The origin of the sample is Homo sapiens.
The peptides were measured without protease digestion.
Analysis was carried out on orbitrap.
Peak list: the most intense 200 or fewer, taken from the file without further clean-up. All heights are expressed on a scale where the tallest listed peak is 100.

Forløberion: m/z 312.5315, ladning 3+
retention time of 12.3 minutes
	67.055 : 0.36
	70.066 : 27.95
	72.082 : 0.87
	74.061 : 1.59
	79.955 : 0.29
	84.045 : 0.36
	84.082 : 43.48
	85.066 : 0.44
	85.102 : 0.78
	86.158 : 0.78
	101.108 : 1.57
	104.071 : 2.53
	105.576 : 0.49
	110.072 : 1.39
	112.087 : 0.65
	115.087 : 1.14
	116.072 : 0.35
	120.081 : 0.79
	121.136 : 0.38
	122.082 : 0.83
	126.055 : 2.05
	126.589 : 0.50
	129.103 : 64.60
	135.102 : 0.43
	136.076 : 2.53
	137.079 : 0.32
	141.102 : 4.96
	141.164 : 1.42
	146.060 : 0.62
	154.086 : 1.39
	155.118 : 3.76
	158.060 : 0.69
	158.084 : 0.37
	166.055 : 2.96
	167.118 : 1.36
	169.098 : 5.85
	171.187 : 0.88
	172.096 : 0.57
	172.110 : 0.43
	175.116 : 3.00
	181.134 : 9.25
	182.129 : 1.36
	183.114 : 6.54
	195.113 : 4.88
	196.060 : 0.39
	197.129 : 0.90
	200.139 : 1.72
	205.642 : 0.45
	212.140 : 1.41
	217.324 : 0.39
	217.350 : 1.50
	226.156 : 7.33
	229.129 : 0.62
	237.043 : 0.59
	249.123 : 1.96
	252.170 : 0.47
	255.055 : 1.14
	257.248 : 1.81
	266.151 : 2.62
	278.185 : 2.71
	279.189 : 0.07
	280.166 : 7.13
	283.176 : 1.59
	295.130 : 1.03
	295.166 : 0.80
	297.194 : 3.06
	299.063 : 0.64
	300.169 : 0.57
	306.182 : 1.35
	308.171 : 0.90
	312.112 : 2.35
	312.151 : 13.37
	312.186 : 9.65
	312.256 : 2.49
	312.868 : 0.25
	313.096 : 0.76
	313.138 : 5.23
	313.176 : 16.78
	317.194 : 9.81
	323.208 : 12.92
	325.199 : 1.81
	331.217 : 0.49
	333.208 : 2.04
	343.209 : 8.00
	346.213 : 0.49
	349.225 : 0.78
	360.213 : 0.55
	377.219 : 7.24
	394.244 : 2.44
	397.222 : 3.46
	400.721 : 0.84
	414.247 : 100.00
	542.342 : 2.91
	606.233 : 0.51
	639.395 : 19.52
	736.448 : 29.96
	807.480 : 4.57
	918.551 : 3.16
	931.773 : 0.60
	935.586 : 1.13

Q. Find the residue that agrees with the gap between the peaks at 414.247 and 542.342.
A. Gap of 128.095 observed, consistent with residue mass 128.095 for lysine (K).

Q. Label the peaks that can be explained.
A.
317.194,y3
414.247,y4
542.342,y5
639.395,y6
736.448,y7
807.480,y8
200.139,b2
297.194,b3
394.244,b4
229.129,y2-NH3
300.169,y3-NH3
397.222,y4-NH3
360.213,y7-NH3²⁺
182.129,b2-H2O
183.114,b2-NH3
280.166,b3-NH3
377.219,b4-NH3
101.108,a1
935.586,precursor
141.102,int. AP-CO
167.118,int. PP-CO
169.098,int. AP
195.113,int. PP
226.156,int. PK
266.151,int. APP
323.208,int. PPK
325.199,int. PAR
70.066,imm. P
84.082,imm. K-NH3
112.087,imm. R-NH3

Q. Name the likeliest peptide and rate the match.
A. KAPPKPARA, 99%